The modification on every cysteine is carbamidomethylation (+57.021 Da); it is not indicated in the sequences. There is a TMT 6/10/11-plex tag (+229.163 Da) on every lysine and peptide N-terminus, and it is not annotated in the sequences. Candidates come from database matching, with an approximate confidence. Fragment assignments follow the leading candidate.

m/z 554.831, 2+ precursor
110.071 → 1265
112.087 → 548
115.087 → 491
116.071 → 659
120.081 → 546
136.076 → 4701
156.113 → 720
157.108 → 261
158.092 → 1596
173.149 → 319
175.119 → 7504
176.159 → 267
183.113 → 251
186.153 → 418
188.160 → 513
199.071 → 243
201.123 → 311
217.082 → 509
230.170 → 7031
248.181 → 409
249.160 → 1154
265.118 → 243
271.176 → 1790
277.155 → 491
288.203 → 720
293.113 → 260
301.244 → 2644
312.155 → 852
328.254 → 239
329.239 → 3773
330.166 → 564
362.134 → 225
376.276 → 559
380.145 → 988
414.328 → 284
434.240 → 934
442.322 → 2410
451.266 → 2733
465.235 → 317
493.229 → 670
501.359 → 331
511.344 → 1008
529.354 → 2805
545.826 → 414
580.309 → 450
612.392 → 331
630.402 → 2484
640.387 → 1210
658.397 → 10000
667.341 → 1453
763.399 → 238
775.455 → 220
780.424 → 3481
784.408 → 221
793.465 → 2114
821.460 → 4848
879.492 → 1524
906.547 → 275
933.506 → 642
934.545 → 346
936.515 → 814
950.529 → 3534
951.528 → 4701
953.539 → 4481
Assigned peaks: 175.12 y1 +R | 288.20 y2 +L | 451.27 y3 +Y | 580.31 y4 +E | 667.34 y5 +S | 780.42 y6 +L | 329.24 b1 +V | 442.32 b2 +L | 529.35 b3 +S | 658.40 b4 +E | 821.46 b5 +Y | 934.55 b6 +L | 157.11 y1-H2O | 158.09 y1-NH3 | 271.18 y2-NH3 | 434.24 y3-NH3 | 763.40 y6-NH3 | 511.34 b3-H2O | 640.39 b4-H2O | 301.24 a1 | 414.33 a2 | 501.36 a3 | 630.40 a4 | 793.47 a5 | 906.55 a6 | 545.83 p-H2O^2+ | 183.11 int(LS-H2O) | 199.07 int(SE-H2O) | 201.12 int(LS) | 217.08 int(SE) | 249.16 int(YL-CO) | 265.12 int(EY-CO) | 277.16 int(YL) | 293.11 int(EY) | 312.16 int(LSE-H2O) | 330.17 int(LSE) | 362.13 int(SEY-H2O) | 380.15 int(SEY) | 493.23 int(LSEY) | 112.09 Imm-R-NH3 | 136.08 Imm-Y | 230.17 whole tag
Call: VLSEYLR [0.99]
Elemental formula: C48[13C]4H86N11[15N]O14; Intensity explained: 76%; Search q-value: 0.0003; Protein match: Phosphoethanolamine/phosphocholine phosphatase (Phospho1, Q8R2H9); Location: 180-186; Protein's organism: Mus musculus; Precursor neutral mass: 1107.647 Da; Order not shown by the fragments: none

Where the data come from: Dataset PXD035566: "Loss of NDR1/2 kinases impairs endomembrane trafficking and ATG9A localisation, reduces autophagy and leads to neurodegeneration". Species sampled: Mus musculus. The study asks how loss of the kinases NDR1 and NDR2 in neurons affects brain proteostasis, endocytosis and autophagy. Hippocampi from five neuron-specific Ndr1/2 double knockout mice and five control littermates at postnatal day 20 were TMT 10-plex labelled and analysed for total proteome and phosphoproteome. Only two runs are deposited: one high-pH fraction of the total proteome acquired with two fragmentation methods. The sample: strain: C57BL/6J background; material: hippocampus; time: postnatal day 20; extract: total proteome (phospho-enrichment flow-through), high-pH reversed-phase fraction; tmt mix: 5 control and 5 Ndr1/2 double knockout hippocampi; fraction: high-pH fraction 4. Proteins were digested with trypsin. Spectra were acquired by HCD fragmentation; the instrument was Orbitrap Eclipse.